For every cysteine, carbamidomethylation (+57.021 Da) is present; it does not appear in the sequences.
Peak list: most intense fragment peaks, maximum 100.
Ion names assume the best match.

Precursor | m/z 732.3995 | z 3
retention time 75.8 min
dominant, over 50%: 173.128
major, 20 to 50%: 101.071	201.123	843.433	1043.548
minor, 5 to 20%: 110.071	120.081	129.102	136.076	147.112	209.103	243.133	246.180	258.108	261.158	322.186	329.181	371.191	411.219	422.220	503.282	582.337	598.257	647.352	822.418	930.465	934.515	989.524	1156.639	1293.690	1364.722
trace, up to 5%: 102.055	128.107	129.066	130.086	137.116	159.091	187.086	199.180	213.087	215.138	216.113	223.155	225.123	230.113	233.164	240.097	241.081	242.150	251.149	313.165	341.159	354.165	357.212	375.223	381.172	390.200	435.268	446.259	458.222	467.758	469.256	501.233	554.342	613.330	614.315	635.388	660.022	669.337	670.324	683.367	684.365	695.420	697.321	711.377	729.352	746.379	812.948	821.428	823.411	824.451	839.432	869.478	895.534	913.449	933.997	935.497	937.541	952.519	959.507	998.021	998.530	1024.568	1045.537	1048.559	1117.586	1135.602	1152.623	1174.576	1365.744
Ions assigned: -
Putative peptide: unknown
Neutral mass: 2194.177 Da

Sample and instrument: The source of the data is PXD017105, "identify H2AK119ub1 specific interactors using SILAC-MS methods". The specimen is from Homo sapiens. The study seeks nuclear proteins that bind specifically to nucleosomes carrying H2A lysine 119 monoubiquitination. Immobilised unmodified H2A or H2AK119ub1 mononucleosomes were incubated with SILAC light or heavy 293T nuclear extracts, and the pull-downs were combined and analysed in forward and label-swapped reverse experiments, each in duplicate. Conditions of this sample: strain: HEK293T; material: nuclear extract pull-down; extract: mononucleosome pull-down, in-gel digest; bait: H2AK119ub1 mononucleosome and unmodified H2A mononucleosome mixed. The peptides result from digestion with trypsin. Mass spectrometer Q Exactive, fragmentation HCD.